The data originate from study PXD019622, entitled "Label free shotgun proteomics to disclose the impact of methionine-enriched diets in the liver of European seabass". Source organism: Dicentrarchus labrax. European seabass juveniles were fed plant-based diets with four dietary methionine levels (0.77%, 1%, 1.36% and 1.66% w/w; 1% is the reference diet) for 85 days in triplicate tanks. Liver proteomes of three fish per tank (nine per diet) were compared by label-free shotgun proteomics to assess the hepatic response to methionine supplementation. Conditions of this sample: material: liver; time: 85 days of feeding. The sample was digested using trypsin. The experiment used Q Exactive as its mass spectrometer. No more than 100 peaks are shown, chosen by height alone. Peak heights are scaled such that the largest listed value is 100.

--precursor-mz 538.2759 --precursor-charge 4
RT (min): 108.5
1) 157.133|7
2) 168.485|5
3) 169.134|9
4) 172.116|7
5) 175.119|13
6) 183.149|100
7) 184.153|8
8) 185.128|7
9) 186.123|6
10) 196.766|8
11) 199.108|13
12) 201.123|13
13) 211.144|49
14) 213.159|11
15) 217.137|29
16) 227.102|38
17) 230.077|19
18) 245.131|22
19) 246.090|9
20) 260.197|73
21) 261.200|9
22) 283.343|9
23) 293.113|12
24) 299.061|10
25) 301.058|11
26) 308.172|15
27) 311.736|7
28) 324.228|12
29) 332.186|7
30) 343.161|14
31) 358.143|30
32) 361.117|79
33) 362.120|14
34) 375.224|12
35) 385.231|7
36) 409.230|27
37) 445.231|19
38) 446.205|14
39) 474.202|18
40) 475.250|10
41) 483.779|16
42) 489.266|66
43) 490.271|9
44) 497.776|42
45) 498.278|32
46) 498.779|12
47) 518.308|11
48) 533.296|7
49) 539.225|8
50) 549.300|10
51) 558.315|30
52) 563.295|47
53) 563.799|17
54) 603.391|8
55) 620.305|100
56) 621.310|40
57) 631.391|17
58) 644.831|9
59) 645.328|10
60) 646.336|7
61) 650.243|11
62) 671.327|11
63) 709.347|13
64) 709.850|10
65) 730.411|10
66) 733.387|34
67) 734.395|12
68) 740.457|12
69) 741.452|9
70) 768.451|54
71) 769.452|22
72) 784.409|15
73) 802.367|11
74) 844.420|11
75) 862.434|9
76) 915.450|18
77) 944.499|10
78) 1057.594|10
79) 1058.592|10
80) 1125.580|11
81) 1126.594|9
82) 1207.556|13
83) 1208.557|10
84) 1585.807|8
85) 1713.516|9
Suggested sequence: PIIGHLHPEMYEIMNDIK, 0.99
Monoisotopic mass: 2149.0700 Da
Precursor error: +2.1 ppm
Intensity explained: 74%
Order taken from the database: P1-I2, G4-H5, P8-E9, I17-K18
Peak assignments: y5 = 620.305, a2 = 183.149, internal-MND = 361.117, y2 = 260.197, y4 = 489.266, b7 = 768.451, b2 = 211.144, b10^2+ = 563.295, b9^2+ = 497.776, y5 isotope = 621.310, internal-PE = 227.102, y6 = 733.387, b9^2+ isotope = 498.278, internal-PEM = 358.143, internal-IM-CO = 217.137, b7 isotope = 769.452, internal-IM = 245.131, internal-GHLH = 445.231, internal-ND = 230.077, internal-IMND = 474.202, b10^2+ isotope = 563.799, b6 = 631.391, internal-IGH = 308.172, internal-MND isotope = 362.120, internal-NDI = 343.161, b12^2+ = 709.347, internal-PE-CO = 199.108, y6 isotope = 734.395, b3 = 324.228, b9^2+ 2nd isotope = 498.779, internal-YE = 293.113, y3 = 375.224, a7 = 740.457, b5 = 518.308, y7-H2O = 844.420, internal-PEMYE = 650.243, b10 = 1125.580, b12^2+ isotope = 709.850, b11^2+ isotope = 645.328, b11^2+ = 644.831, internal-MN = 246.090, y4 isotope = 490.271, y7 = 862.434, y2 isotope = 261.200, a2 isotope = 184.153, b9^3+ = 332.186